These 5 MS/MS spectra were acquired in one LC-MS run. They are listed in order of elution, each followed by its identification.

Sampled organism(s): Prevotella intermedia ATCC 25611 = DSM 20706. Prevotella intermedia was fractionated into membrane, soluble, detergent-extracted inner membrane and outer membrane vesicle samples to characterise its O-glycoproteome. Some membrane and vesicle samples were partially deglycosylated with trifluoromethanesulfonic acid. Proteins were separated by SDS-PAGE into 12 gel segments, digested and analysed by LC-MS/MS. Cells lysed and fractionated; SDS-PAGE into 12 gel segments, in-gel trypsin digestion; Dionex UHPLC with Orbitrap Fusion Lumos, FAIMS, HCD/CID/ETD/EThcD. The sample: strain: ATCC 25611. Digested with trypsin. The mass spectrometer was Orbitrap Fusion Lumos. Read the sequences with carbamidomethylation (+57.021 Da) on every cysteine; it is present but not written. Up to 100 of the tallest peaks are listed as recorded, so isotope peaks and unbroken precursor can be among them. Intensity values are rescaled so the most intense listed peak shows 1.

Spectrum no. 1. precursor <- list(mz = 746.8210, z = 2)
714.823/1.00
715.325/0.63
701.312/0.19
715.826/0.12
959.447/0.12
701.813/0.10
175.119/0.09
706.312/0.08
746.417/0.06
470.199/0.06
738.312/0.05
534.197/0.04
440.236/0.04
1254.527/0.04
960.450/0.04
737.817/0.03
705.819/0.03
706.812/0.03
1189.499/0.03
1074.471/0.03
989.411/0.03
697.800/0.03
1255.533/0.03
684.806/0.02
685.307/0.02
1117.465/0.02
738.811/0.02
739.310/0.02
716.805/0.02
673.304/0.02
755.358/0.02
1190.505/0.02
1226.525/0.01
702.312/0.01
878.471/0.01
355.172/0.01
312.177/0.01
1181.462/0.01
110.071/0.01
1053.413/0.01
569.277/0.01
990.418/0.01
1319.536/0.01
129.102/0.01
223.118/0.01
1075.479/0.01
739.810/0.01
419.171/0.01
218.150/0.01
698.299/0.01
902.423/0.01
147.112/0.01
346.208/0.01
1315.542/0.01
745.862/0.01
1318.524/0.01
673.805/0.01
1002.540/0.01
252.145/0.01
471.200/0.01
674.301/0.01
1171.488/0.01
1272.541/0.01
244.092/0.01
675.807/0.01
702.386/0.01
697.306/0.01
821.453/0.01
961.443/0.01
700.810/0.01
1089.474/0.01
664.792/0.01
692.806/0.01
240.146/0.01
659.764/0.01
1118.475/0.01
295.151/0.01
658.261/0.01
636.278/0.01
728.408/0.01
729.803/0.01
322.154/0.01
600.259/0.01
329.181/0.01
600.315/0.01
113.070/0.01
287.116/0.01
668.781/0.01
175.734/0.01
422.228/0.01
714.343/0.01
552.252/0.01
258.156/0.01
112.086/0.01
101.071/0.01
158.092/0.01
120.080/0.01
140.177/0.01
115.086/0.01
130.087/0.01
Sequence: M(ox)RDDGFWEQHR (99%)
Elemental formula: C63H89N21O20S
Monoisotopic mass: 1491.6313 Da
Precursor error: -2.6 ppm
Intensity explained: 75%
Backbone bonds with an ion: 10 of 10
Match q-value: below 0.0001
Identified fragments: 101.071: immonium Q, 110.071: immonium H, 112.086: immonium R-17, 120.080: immonium F, 158.092: y1-17, 175.119: y1, 240.146: b2-64, 287.116: b2-17, 295.151: y2-17, 312.177: y2, 355.172: b3-64, 419.171: b3, 422.228: y3-18, 440.236: y3, 470.199: b4-64, 471.200: b4-64 iso1, 534.197: b4, 552.252: y4-17, 569.277: y4, 659.764: b10^2+, 664.792: y10-17^2+, 673.304: y10^2+, 673.805: y10^2+ iso1, 674.301: y10^2+ iso2, 714.823: parent-64^2+, 715.325: parent-64^2+ iso1, 715.826: parent-64^2+ iso2, 737.817: parent-18^2+, 738.312: parent-17^2+, 738.811: parent-17^2+ iso1, 739.310: parent-17^2+ iso2, 739.810: parent-17^2+ iso3, 755.358: y5, 902.423: y6, 959.447: y7, 960.450: y7 iso1, 989.411: b8-64, 990.418: b8-64 iso1, 1053.413: b8, 1074.471: y8, 1075.479: y8 iso1, 1117.465: b9-64, 1118.475: b9-64 iso1, 1171.488: y9-18, 1181.462: b9, 1189.499: y9, 1190.505: y9 iso1, 1254.527: b10-64, 1255.533: b10-64 iso1, 1318.524: b10, 1319.536: b10 iso1

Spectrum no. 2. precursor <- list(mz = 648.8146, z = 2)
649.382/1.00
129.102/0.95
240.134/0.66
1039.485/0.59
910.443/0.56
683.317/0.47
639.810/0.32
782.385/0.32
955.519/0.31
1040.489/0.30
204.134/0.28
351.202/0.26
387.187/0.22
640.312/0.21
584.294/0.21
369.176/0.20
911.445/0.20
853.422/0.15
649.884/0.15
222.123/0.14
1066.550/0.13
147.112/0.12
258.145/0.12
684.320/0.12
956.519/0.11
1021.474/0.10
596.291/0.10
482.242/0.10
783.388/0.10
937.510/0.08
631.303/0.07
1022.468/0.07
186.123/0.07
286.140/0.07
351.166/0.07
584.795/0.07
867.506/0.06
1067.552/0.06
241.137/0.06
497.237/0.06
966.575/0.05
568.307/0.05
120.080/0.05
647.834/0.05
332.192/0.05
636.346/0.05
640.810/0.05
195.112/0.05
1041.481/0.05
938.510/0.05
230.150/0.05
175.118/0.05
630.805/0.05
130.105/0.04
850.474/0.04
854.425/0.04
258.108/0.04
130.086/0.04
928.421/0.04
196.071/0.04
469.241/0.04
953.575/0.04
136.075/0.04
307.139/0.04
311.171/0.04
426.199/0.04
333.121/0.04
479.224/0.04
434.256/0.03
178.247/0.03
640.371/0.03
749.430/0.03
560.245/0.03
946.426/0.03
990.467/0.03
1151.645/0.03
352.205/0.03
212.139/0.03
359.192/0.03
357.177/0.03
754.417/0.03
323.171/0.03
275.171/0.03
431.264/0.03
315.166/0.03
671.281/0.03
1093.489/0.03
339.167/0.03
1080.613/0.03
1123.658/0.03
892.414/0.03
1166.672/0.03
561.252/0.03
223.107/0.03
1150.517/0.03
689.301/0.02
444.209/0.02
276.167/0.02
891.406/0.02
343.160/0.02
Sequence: EKEGAVSNMFGK (99%)
Elemental formula: C55H89N15O19S
Monoisotopic mass: 1295.6180 Da
Precursor error: -2.6 ppm
Intensity explained: 67%
Backbone bonds with an ion: 11 of 11
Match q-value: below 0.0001
Identified fragments: 120.080: immonium F, 129.102: y1-18, 130.086: y1-17, 130.105: y1-18 iso1, 147.112: y1, 186.123: y2-18, 204.134: y2, 230.150: a2, 240.134: b2-18, 241.137: b2-18 iso1, 258.108: int(EGA), 258.145: b2, 315.166: int(KEG), 333.121: int(SNM), 351.202: y3, 352.205: y3 iso1, 357.177: int(EGAV), 359.192: a3, 369.176: b3-18, 387.187: b3, 426.199: b4-18, 444.209: b4, 482.242: y4, 497.237: b5-18, 584.294: y11^2+, 584.795: y11^2+ iso1, 596.291: y5, 639.810: parent-18^2+, 640.312: parent-18^2+ iso1, 640.810: parent-18^2+ iso2, 683.317: y6, 684.320: y6 iso1, 782.385: y7, 783.388: y7 iso1, 853.422: y8, 854.425: y8 iso1, 910.443: y9, 911.445: y9 iso1, 928.421: b9-18, 946.426: b9, 1021.474: y10-18, 1022.468: y10-18 iso1, 1039.485: y10, 1040.489: y10 iso1, 1093.489: b10, 1150.517: b11
Probably mixed in: TSRPAQLLVGGAK [z=2] - 275.171: y3, 332.192: y4, 754.417: b7, 867.506: b8, 953.575: y10, 966.575: b9, 1080.613: b11, 1151.645: b12

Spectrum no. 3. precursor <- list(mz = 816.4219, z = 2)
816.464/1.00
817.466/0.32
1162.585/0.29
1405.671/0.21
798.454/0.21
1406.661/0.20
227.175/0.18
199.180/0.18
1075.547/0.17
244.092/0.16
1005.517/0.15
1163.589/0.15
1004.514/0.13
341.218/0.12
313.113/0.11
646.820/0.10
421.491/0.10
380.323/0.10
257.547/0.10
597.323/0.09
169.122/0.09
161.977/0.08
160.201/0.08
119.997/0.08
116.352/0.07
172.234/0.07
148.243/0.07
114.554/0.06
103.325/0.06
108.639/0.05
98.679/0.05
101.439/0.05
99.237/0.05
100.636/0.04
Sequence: ILNESASDNINWKK (90%)
Elemental formula: C71H114N20O24
Monoisotopic mass: 1630.8315 Da
Precursor error: -1.4 ppm
Intensity explained: 32%
Backbone bonds with an ion: 5 of 13
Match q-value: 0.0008
Identified fragments: 199.180: a2, 227.175: b2, 341.218: b3, 1004.514: y8, 1005.517: y8 iso1, 1075.547: y9, 1162.585: y10, 1163.589: y10 iso1, 1405.671: y12

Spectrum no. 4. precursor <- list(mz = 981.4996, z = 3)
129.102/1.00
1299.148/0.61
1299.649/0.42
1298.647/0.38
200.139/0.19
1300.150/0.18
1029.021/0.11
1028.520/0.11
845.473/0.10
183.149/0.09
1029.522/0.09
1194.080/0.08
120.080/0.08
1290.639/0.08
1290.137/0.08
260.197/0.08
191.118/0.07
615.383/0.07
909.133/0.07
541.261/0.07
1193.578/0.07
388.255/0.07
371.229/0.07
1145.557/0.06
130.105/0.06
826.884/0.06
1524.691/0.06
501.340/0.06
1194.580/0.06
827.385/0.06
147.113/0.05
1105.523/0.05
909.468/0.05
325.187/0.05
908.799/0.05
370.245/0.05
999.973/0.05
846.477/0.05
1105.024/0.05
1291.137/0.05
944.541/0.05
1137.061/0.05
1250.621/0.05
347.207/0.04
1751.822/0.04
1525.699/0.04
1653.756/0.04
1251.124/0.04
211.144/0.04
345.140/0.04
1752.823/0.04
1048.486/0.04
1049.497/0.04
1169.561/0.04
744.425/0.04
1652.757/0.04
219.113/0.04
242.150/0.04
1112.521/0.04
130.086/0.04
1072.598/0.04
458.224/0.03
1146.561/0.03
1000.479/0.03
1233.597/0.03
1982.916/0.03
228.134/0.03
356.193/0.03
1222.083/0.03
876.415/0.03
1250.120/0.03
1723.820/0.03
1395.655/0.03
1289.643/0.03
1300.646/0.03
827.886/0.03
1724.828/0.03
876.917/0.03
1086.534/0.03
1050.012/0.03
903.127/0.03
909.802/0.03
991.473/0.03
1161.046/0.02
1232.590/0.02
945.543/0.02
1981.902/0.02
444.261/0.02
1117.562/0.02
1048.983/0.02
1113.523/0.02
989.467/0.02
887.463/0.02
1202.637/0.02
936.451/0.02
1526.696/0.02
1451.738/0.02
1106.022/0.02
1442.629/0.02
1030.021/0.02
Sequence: FAKPINTDYREGVSYEQVTENLQIK (99%)
Elemental formula: C131H204N34O43
Monoisotopic mass: 2941.4822 Da
Precursor error: -1.8 ppm
Intensity explained: 79%
Backbone bonds with an ion: 15 of 24
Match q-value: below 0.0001
Identified fragments: 120.080: immonium F, 129.102: y1-18, 130.086: y1-17, 130.105: y1-18 iso1, 147.113: y1, 183.149: int(PI-28), 191.118: a2, 200.139: int(AK), 211.144: int(PI), 219.113: b2, 228.134: int(IN), 242.150: int(LQ), 260.197: y2, 325.187: int(PIN), 345.140: int(TEN), 347.207: b3, 356.193: int(NLQ), 370.245: y3-18, 371.229: y3-17, 388.255: y3, 444.261: b4, 458.224: int(EQVT), 501.340: y4, 541.261: int(PINTD), 615.383: y5, 744.425: y6, 845.473: y7, 846.477: y7 iso1, 887.463: b8, 908.799: y23^3+, 909.133: y23^3+ iso1, 909.468: y23^3+ iso2, 909.802: y23^3+ iso3, 944.541: y8, 945.543: y8 iso1, 991.473: b17-17^2+, 999.973: b17^2+, 1000.479: b17^2+ iso1, 1028.520: y17^2+, 1029.021: y17^2+ iso1, 1029.522: y17^2+ iso2, 1030.021: y17^2+ iso3, 1072.598: y9, 1193.578: y20^2+, 1194.080: y20^2+ iso1, 1194.580: y20^2+ iso2, 1250.120: y21^2+, 1250.621: y21^2+ iso1, 1251.124: y21^2+ iso2, 1289.643: y22-18^2+, 1290.137: y22-17^2+, 1290.639: y22-17^2+ iso1, 1291.137: y22-17^2+ iso2, 1298.647: y22^2+, 1299.148: y22^2+ iso1, 1299.649: y22^2+ iso2, 1300.150: y22^2+ iso3, 1451.738: y12

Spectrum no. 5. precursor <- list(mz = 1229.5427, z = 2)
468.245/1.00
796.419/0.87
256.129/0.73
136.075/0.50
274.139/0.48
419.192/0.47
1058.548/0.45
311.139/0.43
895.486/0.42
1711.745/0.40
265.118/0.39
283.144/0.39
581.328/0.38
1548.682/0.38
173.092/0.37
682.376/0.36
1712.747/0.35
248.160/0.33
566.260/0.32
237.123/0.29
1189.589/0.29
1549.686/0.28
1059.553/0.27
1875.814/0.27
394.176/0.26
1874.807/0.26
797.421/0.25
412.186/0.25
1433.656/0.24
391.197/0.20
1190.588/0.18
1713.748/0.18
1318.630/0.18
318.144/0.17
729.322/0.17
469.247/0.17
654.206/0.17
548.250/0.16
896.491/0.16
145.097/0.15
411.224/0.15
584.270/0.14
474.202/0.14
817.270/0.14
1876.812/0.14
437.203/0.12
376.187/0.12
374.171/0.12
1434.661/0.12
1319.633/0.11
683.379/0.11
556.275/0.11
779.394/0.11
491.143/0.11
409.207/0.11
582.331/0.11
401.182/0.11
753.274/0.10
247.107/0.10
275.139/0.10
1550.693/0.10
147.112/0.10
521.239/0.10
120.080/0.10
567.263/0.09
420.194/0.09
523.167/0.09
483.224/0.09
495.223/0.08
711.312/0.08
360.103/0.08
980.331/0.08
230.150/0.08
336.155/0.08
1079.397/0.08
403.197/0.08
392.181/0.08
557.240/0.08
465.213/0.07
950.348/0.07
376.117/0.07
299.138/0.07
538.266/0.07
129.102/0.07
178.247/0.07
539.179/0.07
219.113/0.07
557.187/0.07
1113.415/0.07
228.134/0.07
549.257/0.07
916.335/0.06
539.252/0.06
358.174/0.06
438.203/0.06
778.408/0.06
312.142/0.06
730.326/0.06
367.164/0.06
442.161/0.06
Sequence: TATYFYYDDEMYVNTIGYTK (99%)
Elemental formula: C114H156N22O37S
Monoisotopic mass: 2457.0722 Da
Precursor error: -0.6 ppm
Intensity explained: 85%
Backbone bonds with an ion: 18 of 19
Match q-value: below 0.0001
Identified fragments: 120.080: immonium F, 129.102: y1-18, 136.075: immonium Y, 145.097: a2, 147.112: y1, 173.092: b2, 230.150: y2-18, 237.123: int(TY-28), 247.107: int(TY-18), 248.160: y2, 256.129: b3-18, 265.118: int(TY), 274.139: b3, 283.144: int(YF-28), 311.139: int(YF), 312.142: int(YF) iso1, 318.144: int(ATY-18), 336.155: int(ATY), 360.103: int(DDE), 376.117: int(DEM), 394.176: int(MYV), 409.207: a4, 411.224: y3, 412.186: int(TYF), 419.192: b4-18, 420.194: b4-18 iso1, 437.203: b4, 438.203: b4 iso1, 442.161: int(YYD), 468.245: y4, 469.247: y4 iso1, 474.202: int(YFY), 483.224: int(ATYF), 491.143: int(DDEM), 523.167: int(YDDE), 539.179: int(DEMY), 556.275: a5, 557.187: int(YYDD), 566.260: b5-18, 567.263: b5-18 iso1, 581.328: y5, 582.331: y5 iso1, 584.270: b5, 682.376: y6, 683.379: y6 iso1, 729.322: b6-18, 730.326: b6-18 iso1, 778.408: y7-18, 779.394: y7-17, 796.419: y7, 797.421: y7 iso1, 895.486: y8, 896.491: y8 iso1, 1058.548: y9, 1059.553: y9 iso1, 1189.589: y10, 1190.588: y10 iso1, 1318.630: y11, 1319.633: y11 iso1, 1433.656: y12, 1434.661: y12 iso1, 1548.682: y13, 1549.686: y13 iso1, 1550.693: y13 iso2, 1711.745: y14, 1712.747: y14 iso1, 1713.748: y14 iso2, 1874.807: y15, 1875.814: y15 iso1, 1876.812: y15 iso2